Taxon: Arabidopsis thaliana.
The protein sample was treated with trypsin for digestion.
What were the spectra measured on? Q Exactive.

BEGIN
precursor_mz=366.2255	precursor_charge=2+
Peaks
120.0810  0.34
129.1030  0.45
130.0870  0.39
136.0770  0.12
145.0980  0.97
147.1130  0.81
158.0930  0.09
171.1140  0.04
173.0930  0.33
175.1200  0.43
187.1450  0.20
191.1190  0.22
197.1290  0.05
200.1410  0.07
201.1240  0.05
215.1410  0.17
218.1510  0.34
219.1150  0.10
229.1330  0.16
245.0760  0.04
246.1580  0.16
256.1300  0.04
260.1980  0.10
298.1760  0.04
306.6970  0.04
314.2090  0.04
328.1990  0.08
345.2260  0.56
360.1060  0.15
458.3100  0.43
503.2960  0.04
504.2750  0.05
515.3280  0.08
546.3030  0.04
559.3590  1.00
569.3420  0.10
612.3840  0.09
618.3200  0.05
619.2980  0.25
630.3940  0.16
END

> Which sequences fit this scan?
1. TATLVAR	0.99

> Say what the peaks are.
a2 = 145.10, y1-NH3 = 158.09, VA internal = 171.11, b2 = 173.09, y1 = 175.12, TL-CO internal = 187.15, TL-H2O internal = 197.13, TL internal = 215.14, y2-NH3 = 229.13, y2 = 246.16, b3-H2O = 256.13, y6-H2O++ = 306.70, TLV internal = 314.21, y3-NH3 = 328.20, y3 = 345.23, y4 = 458.31, y5 = 559.36, y6-H2O = 612.38, y6 = 630.39

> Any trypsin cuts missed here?
No, none.

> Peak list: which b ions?
b2.

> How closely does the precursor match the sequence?
The calculated m/z equals 366.2241; accordingly, the error equals +3.7 ppm.

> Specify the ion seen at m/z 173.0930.
Ion b2 is the peak at m/z 173.0930: the first 2 residues (TA), charge 1+.